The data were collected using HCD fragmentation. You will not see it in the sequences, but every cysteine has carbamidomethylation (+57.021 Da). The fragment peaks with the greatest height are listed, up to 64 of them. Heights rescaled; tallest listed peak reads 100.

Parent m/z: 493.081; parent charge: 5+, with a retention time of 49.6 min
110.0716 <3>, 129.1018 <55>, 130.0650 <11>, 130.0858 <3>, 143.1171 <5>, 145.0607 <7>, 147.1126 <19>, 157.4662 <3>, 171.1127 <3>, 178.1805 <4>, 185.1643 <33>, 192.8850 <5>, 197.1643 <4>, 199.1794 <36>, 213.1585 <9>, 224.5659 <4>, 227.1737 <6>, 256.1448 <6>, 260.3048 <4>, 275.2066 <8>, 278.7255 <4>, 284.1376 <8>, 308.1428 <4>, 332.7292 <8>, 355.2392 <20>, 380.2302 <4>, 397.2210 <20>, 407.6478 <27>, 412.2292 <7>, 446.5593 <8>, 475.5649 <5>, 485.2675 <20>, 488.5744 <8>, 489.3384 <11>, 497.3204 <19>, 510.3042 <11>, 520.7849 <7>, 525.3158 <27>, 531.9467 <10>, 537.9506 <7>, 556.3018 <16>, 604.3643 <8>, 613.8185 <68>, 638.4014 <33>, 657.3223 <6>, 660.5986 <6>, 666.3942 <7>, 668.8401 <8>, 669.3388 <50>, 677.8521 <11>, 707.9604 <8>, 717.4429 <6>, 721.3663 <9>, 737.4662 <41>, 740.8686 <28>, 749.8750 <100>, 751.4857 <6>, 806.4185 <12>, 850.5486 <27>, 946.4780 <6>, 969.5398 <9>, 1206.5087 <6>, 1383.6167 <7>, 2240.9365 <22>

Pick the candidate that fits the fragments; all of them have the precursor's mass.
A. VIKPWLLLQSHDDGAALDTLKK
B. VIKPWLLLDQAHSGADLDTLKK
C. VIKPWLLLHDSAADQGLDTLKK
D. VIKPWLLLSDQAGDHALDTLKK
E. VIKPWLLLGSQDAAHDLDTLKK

E (VIKPWLLLGSQDAAHDLDTLKK).

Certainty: very strong, 99%
Ions assigned:
* 749.8750 = y(14)^2
* 613.8185 = y(11)^2
* 129.1018 = y(1)-H2O
* 669.3388 = y(12)-NH3^2
* 737.4662 = b(6)
* 199.1794 = int. LL-CO
* 185.1643 = a(2)
* 740.8686 = y(14)-H2O^2
* 850.5486 = b(7)
* 525.3158 = int. IKPW
* 397.2210 = int. PWL
* 485.2675 = y(8)^2
* 147.1126 = y(1)
* 556.3018 = y(10)^2
* 806.4185 = y(15)^2
* 489.3384 = y(4)
* 677.8521 = y(12)^2
* 510.3042 = int. PWLL
* 721.3663 = y(13)^2
* 969.5398 = y(8)
* 213.1585 = b(2)
* 604.3643 = y(5)
* 275.2066 = y(2)
* 284.1376 = int. PW
* 668.8401 = y(12)-H2O^2
* 537.9506 = y(15)^3
* 412.2292 = int. KPW
* 520.7849 = y(9)^2
* 145.0607 = int. GS
* 717.4429 = y(6)
* 256.1448 = int. PW-CO
* 227.1737 = int. LL
* 143.1171 = int. LG-CO
* 110.0716 = imm. H
* 130.0858 = y(1)-NH3
* 171.1127 = int. LG